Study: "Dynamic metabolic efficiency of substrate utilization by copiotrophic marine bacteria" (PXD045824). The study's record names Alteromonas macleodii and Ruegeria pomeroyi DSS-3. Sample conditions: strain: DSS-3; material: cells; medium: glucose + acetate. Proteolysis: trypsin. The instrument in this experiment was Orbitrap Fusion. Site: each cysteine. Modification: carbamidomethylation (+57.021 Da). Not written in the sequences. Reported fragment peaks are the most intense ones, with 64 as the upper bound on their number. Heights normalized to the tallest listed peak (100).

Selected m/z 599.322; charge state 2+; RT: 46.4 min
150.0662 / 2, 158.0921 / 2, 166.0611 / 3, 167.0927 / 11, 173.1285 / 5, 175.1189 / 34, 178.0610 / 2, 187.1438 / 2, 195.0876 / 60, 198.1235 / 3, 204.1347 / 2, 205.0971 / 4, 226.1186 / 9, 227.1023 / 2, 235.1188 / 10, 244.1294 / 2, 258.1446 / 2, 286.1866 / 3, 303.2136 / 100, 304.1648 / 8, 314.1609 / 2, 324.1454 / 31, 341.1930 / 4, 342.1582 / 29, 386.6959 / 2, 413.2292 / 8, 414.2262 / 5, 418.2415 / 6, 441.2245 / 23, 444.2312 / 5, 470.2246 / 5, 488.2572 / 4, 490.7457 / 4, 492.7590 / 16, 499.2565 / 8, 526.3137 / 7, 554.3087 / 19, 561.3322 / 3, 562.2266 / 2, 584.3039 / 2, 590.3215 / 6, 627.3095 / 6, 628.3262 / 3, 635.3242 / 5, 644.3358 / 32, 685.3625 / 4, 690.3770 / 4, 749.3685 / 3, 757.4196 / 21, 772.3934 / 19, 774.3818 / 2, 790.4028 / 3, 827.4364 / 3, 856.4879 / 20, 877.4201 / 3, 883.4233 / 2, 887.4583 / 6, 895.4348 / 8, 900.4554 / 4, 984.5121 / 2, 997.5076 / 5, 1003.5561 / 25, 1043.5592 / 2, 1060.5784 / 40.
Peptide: HGFVLPEDKR
Estimated confidence: 0.99
Modified residues: none
Chemical formula: C54H84N16O15
Calculated mass: 1196.6302 Da
Matched intensity: 77%
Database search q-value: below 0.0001
Organism: Ruegeria pomeroyi
Precursor neutral mass: 1196.629 Da
What each peak is:
150.0662 / 2 (?), 158.0921 / 2 (y1-NH3), 166.0611 / 3 (?), 167.0927 / 11 (a2), 173.1285 / 5 (?), 175.1189 / 34 (y1), 178.0610 / 2 (?), 187.1438 / 2 (?), 195.0876 / 60 (b2), 198.1235 / 3 (?), 204.1347 / 2 (?), 205.0971 / 4 (GF internal), 226.1186 / 9 (?), 227.1023 / 2 (PE internal), 235.1188 / 10 (?), 244.1294 / 2 (DK internal), 258.1446 / 2 (?), 286.1866 / 3 (y2-NH3), 303.2136 / 100 (y2), 304.1648 / 8 (GFV internal), 314.1609 / 2 (a3), 324.1454 / 31 (b3-H2O), 341.1930 / 4 (?), 342.1582 / 29 (b3), 386.6959 / 2 (?), 413.2292 / 8 (a4), 414.2262 / 5 (?), 418.2415 / 6 (y3), 441.2245 / 23 (b4), 444.2312 / 5 (?), 470.2246 / 5 (PEDK internal), 488.2572 / 4 (?), 490.7457 / 4 (?), 492.7590 / 16 (?), 499.2565 / 8 (?), 526.3137 / 7 (a5), 554.3087 / 19 (b5), 561.3322 / 3 (?), 562.2266 / 2 (?), 584.3039 / 2 (?), 590.3215 / 6 (p-H2O++), 627.3095 / 6 (y5-NH3), 628.3262 / 3 (?), 635.3242 / 5 (?), 644.3358 / 32 (y5), 685.3625 / 4 (?), 690.3770 / 4 (?), 749.3685 / 3 (?), 757.4196 / 21 (y6), 772.3934 / 19 (?), 774.3818 / 2 (?), 790.4028 / 3 (?), 827.4364 / 3 (?), 856.4879 / 20 (y7), 877.4201 / 3 (b8-H2O), 883.4233 / 2 (?), 887.4583 / 6 (?), 895.4348 / 8 (b8), 900.4554 / 4 (?), 984.5121 / 2 (?), 997.5076 / 5 (?), 1003.5561 / 25 (y8), 1043.5592 / 2 (y9-NH3), 1060.5784 / 40 (y9).
Apparently also in the isolation window: SIPQSGGGPIER, 2+, precursor 599.31. Ions: 685.3625 y7 | 772.3934 y8 | 900.4554 y9 | 997.5076 y10